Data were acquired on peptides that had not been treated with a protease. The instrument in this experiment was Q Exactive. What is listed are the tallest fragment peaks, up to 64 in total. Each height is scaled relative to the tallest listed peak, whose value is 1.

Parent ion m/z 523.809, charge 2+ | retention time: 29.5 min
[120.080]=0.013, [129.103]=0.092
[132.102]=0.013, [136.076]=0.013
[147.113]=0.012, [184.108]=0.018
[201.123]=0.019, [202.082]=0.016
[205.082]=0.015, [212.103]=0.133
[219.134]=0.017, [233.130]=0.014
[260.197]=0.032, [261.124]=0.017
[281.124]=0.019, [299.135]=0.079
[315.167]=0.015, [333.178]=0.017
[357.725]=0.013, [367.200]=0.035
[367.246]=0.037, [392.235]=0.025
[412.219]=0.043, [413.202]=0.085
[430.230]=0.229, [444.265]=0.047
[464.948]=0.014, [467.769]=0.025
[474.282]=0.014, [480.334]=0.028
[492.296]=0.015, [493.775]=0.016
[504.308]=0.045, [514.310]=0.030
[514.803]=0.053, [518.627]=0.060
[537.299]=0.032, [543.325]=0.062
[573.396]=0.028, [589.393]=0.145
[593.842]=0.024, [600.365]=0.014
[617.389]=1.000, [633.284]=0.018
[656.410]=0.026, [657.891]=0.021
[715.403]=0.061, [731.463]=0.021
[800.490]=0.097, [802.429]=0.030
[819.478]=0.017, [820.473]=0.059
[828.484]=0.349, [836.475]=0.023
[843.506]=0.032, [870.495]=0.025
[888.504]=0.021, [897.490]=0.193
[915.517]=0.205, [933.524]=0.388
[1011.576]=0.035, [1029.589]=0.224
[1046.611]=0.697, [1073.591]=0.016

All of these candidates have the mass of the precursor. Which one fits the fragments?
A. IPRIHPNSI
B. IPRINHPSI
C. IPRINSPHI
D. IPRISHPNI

Option A: IPRIHPNSI. Compare the matched b and y ions: 12 for A, 8 for B, 6 for C and 6 for D.

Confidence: 99%
What each peak is: y1 (132.10) | PN-CO internal (184.11) | y2-H2O (201.12) | NS internal (202.08) | PN internal (212.10) | y2 (219.13) | PNS-H2O internal (281.12) | PNS internal (299.14) | y3-H2O (315.17) | y3 (333.18) | b6²⁺ (357.73) | b3 (367.25) | y4-H2O (412.22) | y4-NH3 (413.20) | y4 (430.23) | b4 (480.33) | PRIH internal (504.31) | parent-H2O²⁺ (514.80) | a5 (589.39) | b5-NH3 (600.37) | b5 (617.39) | PRIHPN internal (715.40) | a7 (800.49) | b7 (828.48) | y7 (836.48) | b8 (915.52) | y8 (933.52) | parent (1046.61)